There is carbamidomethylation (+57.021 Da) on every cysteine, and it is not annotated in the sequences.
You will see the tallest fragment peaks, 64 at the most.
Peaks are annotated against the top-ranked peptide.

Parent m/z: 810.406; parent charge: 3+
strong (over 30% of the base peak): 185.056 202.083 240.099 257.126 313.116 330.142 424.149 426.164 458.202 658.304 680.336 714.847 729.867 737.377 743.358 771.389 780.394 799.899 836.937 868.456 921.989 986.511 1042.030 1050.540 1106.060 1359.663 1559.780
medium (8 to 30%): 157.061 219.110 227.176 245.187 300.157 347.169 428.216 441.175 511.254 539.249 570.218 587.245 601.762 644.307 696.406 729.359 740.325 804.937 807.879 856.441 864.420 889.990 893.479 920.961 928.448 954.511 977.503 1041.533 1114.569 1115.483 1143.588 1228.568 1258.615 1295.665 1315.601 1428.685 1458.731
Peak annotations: [(245.187, "y2"), (696.406, "y6"), (868.456, "y8"), (1143.588, "y10"), (1258.615, "y11"), (1359.663, "y12"), (680.336, "y12++"), (1458.731, "y13"), (729.867, "y13++"), (1559.780, "y14"), (780.394, "y14++"), (836.937, "y15++"), (893.479, "y16++"), (921.989, "y17++"), (986.511, "y18++"), (1050.540, "y19++"), (1114.569, "y20++"), (202.083, "b2"), (330.142, "b3"), (458.202, "b4"), (587.245, "b5"), (227.176, "y2-H2O"), (1295.665, "y12-CH4SO"), (771.389, "y14-H2O++"), (804.937, "y15-CH4SO++"), (889.990, "y17-CH4SO++"), (954.511, "y18-CH4SO++"), (977.503, "y18-H2O++"), (1041.533, "y19-H2O++"), (1042.030, "y19-NH3++"), (1106.060, "y20-NH3++"), (185.056, "b2-NH3"), (313.116, "b3-NH3"), (441.175, "b4-NH3"), (570.218, "b5-NH3"), (740.325, "b7-NH3"), (257.126, "internal-QQ"), (300.157, "internal-EGI"), (428.216, "internal-QEGI")]
Proposed peptide: SNQQEGIITVTDM(+15.99)KGN(+0.98)NSHILL - fairly high; else SNQQEGIITVTDM(+15.99)KGNN(+0.98)SHILL - very low
The site of the modification is ambiguous.
Elemental formula: C101H169N29O38S; Calculated mass: 2428.1904 Da; Intensity explained: 68%; Organism: Homo sapiens; Neutral mass: 2428.196 Da

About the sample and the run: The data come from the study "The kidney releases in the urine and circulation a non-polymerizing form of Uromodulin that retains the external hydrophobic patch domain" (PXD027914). The sample is from Homo sapiens. Experimental condition: method: Orbitrap Fusion Lumos, chymotrypsin digest, EThcD. The protease here was chymotrypsin. The fragmentation method was HCD.